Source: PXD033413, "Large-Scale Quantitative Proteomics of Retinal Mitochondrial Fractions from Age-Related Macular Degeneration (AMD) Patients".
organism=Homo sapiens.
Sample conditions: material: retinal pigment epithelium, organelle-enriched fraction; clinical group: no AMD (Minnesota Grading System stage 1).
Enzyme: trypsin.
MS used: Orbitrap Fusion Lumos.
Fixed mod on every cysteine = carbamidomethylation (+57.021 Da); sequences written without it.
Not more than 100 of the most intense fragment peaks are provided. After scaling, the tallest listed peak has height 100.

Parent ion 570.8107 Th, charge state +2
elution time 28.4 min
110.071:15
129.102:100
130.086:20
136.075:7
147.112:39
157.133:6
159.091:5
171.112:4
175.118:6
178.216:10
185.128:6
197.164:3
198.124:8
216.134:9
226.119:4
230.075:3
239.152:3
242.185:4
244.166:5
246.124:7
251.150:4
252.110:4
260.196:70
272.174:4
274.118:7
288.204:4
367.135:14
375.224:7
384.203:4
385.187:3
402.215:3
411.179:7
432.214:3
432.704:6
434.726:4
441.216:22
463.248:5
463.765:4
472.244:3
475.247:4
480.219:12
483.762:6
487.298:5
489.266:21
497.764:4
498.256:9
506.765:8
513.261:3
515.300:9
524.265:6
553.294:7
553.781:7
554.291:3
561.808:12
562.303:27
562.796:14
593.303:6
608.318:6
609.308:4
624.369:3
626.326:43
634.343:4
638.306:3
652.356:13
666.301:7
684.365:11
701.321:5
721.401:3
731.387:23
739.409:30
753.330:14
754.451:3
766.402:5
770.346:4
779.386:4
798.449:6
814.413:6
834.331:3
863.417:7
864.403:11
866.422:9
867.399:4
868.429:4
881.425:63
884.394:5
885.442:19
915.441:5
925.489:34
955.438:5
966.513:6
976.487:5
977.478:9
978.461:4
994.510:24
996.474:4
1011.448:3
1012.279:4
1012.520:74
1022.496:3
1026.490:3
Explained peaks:
mz,ion
147.112,y1
260.196,y2
375.224,y3
489.266,y4
626.326,y5
739.409,y6
925.489,y7
463.248,y7 2+
1012.520,y8
506.765,y8 2+
216.134,b2
402.215,b3
515.300,b4
652.356,b5
766.402,b6
881.425,b7
441.216,b7 2+
994.510,b8
497.764,b8 2+
129.102,y1-H2O
130.086,y1-NH3
242.185,y2-H2O
472.244,y4-NH3
608.318,y5-H2O
721.401,y6-H2O
498.256,y8-NH3 2+
198.124,b2-H2O
384.203,b3-H2O
385.187,b3-NH3
634.343,b5-H2O
863.417,b7-H2O
864.403,b7-NH3
432.214,b7-H2O 2+
432.704,b7-NH3 2+
977.478,b8-NH3
966.513,a8
561.808,precursor-H2O 2+
562.303,precursor-NH3 2+
230.075,internal-ND
246.124,internal-SW-CO
251.150,internal-LH
252.110,internal-HN
274.118,internal-SW
367.135,internal-HND
480.219,internal-LHND
524.265,internal-SWLH
110.071,immonium H
159.091,immonium W
Candidate peptides:
#1 KSWLHNDLK [almost certain]
Theoretical neutral mass: 1139.6087 Da
Intensity explained: 72%
Bonds covered: 8 of 8
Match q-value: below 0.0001
Organism: Homo sapiens
Observed mass: 1139.607 Da
Order taken from the database: none